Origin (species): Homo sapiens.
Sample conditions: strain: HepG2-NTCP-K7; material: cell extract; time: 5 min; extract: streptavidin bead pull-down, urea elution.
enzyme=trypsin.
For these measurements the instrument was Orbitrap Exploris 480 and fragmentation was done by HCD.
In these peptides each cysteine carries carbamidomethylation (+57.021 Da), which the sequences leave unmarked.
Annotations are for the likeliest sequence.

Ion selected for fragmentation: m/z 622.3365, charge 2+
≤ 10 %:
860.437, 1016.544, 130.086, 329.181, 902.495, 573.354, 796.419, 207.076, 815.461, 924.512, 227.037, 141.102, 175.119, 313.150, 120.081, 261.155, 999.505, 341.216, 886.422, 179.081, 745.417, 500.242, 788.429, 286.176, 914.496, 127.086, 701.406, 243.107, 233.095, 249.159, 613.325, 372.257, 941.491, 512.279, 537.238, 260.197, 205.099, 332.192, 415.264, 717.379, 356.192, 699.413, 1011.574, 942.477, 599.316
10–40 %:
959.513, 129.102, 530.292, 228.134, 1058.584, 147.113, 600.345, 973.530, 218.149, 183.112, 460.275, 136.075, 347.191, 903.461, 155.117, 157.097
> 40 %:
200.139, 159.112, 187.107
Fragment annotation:
129.102	y1-H2O
130.086	y1-NH3
147.113	y1
200.139	a2
228.134	b2
261.155	y2
332.192	y3
341.216	b3
356.192	int SK(+43.01)P
512.279	y5-H2O
530.292	y5
613.325	precursor-H2O^2
701.406	y6
788.429	y7
886.422	y8-NH3
903.461	y8
999.505	y9-NH3
1016.544	y9
Candidates, best first:
* NILDSK(+43.01)PTANK [good]
Chemical formula: C52H90N16O19 | Mass error: +1.3 ppm | Matched intensity: 37% | Organism: Homo sapiens | Observed mass: 1242.658 Da